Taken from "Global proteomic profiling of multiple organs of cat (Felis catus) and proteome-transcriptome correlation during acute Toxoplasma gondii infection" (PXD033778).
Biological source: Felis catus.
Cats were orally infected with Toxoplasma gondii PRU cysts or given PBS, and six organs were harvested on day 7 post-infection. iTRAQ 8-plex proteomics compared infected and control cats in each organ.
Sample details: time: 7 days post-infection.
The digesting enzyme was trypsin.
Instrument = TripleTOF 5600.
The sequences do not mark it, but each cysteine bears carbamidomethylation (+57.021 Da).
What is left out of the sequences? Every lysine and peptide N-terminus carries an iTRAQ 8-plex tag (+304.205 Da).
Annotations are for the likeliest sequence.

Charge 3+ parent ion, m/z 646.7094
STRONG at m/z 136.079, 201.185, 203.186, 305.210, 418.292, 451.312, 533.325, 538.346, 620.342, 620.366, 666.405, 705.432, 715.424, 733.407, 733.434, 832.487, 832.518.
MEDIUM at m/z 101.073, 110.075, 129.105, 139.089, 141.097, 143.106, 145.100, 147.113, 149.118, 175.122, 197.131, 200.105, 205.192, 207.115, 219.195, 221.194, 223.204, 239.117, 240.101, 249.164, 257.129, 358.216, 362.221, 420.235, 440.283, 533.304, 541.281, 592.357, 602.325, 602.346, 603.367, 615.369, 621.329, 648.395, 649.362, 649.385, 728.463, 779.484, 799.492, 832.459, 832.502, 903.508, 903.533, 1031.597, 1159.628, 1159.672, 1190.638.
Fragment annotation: 451.312 (y1), 538.346 (y2), 666.405 (y3), 779.484 (y4), 603.367 (y8^2+), 418.292 (b1), 533.325 (b2), 620.366 (b3), 733.434 (b4), 832.502 (b5), 903.533 (b6), 1031.597 (b7), 1159.672 (b8), 648.395 (y3-H2O), 649.385 (y3-NH3), 602.346 (b3-H2O), 715.424 (b4-H2O), 592.357 (a3), 305.210 (cleaved tag)
ID: LDSLVAQQLQSK, probability 0.90
PTMs: only the fixed ones | Molecular formula: C71[13C]14H148N22[15N]2O26 | Theoretical neutral mass: 1937.1407 Da | Intensity explained: 40% | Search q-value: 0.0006 | Organism: Felis catus | Precursor neutral mass: 1937.106 Da